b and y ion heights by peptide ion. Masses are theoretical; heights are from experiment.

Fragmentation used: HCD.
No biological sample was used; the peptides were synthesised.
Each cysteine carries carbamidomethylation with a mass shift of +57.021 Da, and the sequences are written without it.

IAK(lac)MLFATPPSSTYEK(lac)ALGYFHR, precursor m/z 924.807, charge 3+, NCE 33
175.12 24.4% = y1; 185.13 4.5% = b2; 312.18 6.0% = y2; 385.24 43.9% = b3; 459.25 6.4% = y3;
516.29 6.3% = b4; 622.31 5.0% = y4; 679.33 23.1% = y5; 792.42 15.2% = y6; 863.45 18.8% = y7;
864.42 11.6% = y14++; 912.95 100.0% = y15++; 963.47 3.1% = y16++; 1063.57 14.2% = y8; 1192.61 16.5% = y9;
1355.67 11.8% = y10; 1456.72 8.1% = y11; 1543.75 7.0% = y12; 1630.79 9.1% = y13; 1727.84 20.4% = y14;
1824.89 14.3% = y15

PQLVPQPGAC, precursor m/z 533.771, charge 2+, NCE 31
179.05 59.4% = y1; 226.12 100.0% = b2; 250.09 23.3% = y2; 307.11 8.1% = y3; 339.20 75.7% = b3;
404.16 90.7% = y4; 438.27 49.4% = b4; 629.27 9.7% = y6; 663.38 46.1% = b6; 728.34 1.8% = y7;
817.46 6.1% = b8; 841.42 0.9% = y8; 888.49 3.9% = b9

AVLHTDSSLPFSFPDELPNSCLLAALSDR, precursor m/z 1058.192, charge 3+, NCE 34
175.12 20.0% = y1; 290.15 2.8% = y2; 377.18 13.8% = y3; 421.26 5.5% = b4; 490.26 7.5% = y4;
522.30 5.4% = b5; 561.30 12.0% = y5; 632.34 16.7% = y6; 637.33 6.1% = b6; 658.84 10.0% = y12++;
715.38 3.3% = y13++; 724.36 11.6% = b7; 745.42 12.9% = y7; 811.39 12.3% = b8; 858.50 6.0% = y8;
924.48 33.3% = b9; 1018.53 6.5% = y9; 1105.57 16.6% = y10; 1168.60 6.8% = b11; 1219.61 9.8% = y11;
1255.63 4.3% = b12; 1316.66 100.0% = y12; 1402.70 10.3% = b13; 1429.75 6.7% = y13; 1673.82 5.8% = y15;
1770.87 13.7% = y16

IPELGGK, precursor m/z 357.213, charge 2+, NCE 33
147.11 40.7% = y1; 211.14 4.3% = b2; 261.16 100.0% = y3; 300.67 95.2% = y6++; 340.19 55.7% = b3;
374.24 76.6% = y4; 503.28 69.2% = y5; 600.34 69.9% = y6

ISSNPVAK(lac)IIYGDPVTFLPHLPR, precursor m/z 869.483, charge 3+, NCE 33
175.12 3.3% = y1; 201.12 12.7% = b2; 261.66 2.7% = y4++; 272.17 20.1% = y2; 288.16 1.3% = b3;
310.19 9.7% = y5++; 366.73 2.2% = y6++; 402.20 6.3% = b4; 435.24 2.8% = b8++; 440.26 1.0% = y7++;
490.79 3.5% = y8++; 499.25 2.1% = b5; 522.31 7.8% = y4; 540.32 1.0% = y9++; 548.32 1.0% = b10++;
588.85 16.0% = y10++; 598.32 3.3% = b6; 619.37 100.0% = y5; 646.36 1.3% = y11++; 669.36 6.1% = b7;
674.87 2.2% = y12++; 732.45 23.1% = y6; 756.40 10.4% = y13++; 812.95 2.8% = y14++; 869.47 15.3% = b8;
869.49 15.3% = y15++; 879.52 26.9% = y7; 969.55 0.9% = y16++; 980.57 51.3% = y8; 982.56 14.7% = b9;
1005.06 1.4% = y17++; 1079.64 9.7% = y9; 1095.64 4.2% = b10; 1103.13 3.4% = y19++; 1176.69 73.0% = y10;
1291.72 9.1% = y11; 1348.74 31.3% = y12; 1430.75 1.8% = b13; 1511.80 28.5% = y13; 1624.88 14.4% = y14;
1626.87 4.8% = b15; 1737.97 4.6% = y15; 1938.08 1.5% = y16

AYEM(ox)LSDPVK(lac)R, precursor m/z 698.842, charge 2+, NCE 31
175.12 100.0% = y1; 235.11 23.2% = b2; 364.15 11.5% = b3; 375.24 12.7% = y2; 474.30 2.6% = y3;
511.19 10.7% = b4; 517.27 2.6% = y8++; 571.36 59.7% = y4; 624.27 4.4% = b5; 686.38 11.8% = y5;
773.42 29.1% = y6; 886.50 9.3% = y7; 1033.53 14.5% = y8; 1162.58 4.8% = y9

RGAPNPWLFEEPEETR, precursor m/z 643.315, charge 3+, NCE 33
175.12 26.0% = y1; 248.63 2.6% = b5++; 276.17 11.0% = y2; 297.16 10.2% = b6++; 316.16 8.8% = y5++;
390.20 11.8% = b7++; 405.21 7.0% = y3; 446.74 3.8% = b8++; 496.26 100.0% = b5; 534.25 5.1% = y4;
593.32 8.1% = b6; 631.30 53.4% = y5; 649.32 6.3% = b11++; 760.35 25.5% = y6; 779.39 29.3% = b7;
889.39 19.7% = y7; 892.48 24.3% = b8; 1036.46 60.1% = y8; 1039.55 3.9% = b9; 1149.54 27.3% = y9;
1168.59 5.0% = b10

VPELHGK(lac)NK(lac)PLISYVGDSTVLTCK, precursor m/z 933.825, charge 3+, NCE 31
147.11 66.7% = y1; 197.13 9.7% = b2; 326.17 8.3% = b3; 404.72 3.8% = y7++; 408.19 3.4% = y3;
490.74 24.2% = y9++; 574.31 99.7% = b9++; 576.31 12.1% = b5; 621.81 12.0% = y11++; 622.84 32.9% = b10++;
633.34 11.1% = b6; 679.38 73.5% = b11++; 721.39 1.8% = y6; 721.86 3.7% = y13++; 735.92 23.4% = b12++;
779.44 7.1% = b13++; 826.93 5.6% = y15++; 833.45 12.6% = b7; 860.97 1.8% = b14++; 923.45 11.1% = y8;
926.99 4.9% = y16++; 947.49 14.1% = b8; 980.47 13.6% = y9; 984.01 0.9% = y17++; 996.53 7.6% = b17++;
1090.57 1.1% = b19++; 1147.61 100.0% = b9; 1196.64 3.9% = b21++; 1244.66 1.3% = b10; 1329.64 4.5% = y12;
1357.75 15.7% = b11; 1442.72 0.8% = y13; 1470.83 2.0% = b12; 1652.86 3.1% = y15; 1720.93 4.2% = b14

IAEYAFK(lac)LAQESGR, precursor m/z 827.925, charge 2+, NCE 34
175.12 15.0% = y1; 185.13 43.7% = b2; 232.14 7.8% = y2; 314.17 30.1% = b3; 319.17 18.8% = y3;
448.22 16.3% = y4; 477.23 5.5% = b4; 548.27 5.1% = b5; 576.27 25.3% = y5; 647.31 65.8% = y6;
760.39 79.2% = y7; 895.46 3.1% = b7; 960.51 69.5% = y8; 1107.58 100.0% = y9; 1178.62 72.3% = y10;
1341.68 36.0% = y11; 1470.72 16.1% = y12; 1541.76 8.1% = y13

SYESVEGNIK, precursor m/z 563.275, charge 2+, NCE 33
147.11 30.4% = y1; 251.10 67.3% = b2; 260.20 15.8% = y2; 330.19 2.3% = y6++; 374.24 21.6% = y3;
380.15 8.2% = b3; 431.26 44.1% = y4; 467.18 3.4% = b4; 560.30 46.1% = y5; 659.37 28.0% = y6;
746.40 85.3% = y7; 875.45 100.0% = y8; 1038.51 2.1% = y9

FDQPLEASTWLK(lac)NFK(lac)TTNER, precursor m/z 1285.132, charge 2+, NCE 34
175.12 39.3% = y1; 263.10 20.6% = b2; 304.16 19.5% = y2; 391.16 27.6% = b3; 418.20 23.3% = y3;
519.25 33.6% = y4; 620.30 59.7% = y5; 820.42 46.5% = y6; 967.48 41.2% = y7; 1081.53 82.0% = y8;
1133.55 10.6% = b18++; 1281.64 100.0% = y9; 1394.73 77.8% = y10; 1580.81 52.8% = y11; 1681.85 25.8% = y12;
1768.89 48.6% = y13; 1839.92 39.9% = y14; 1968.97 13.7% = y15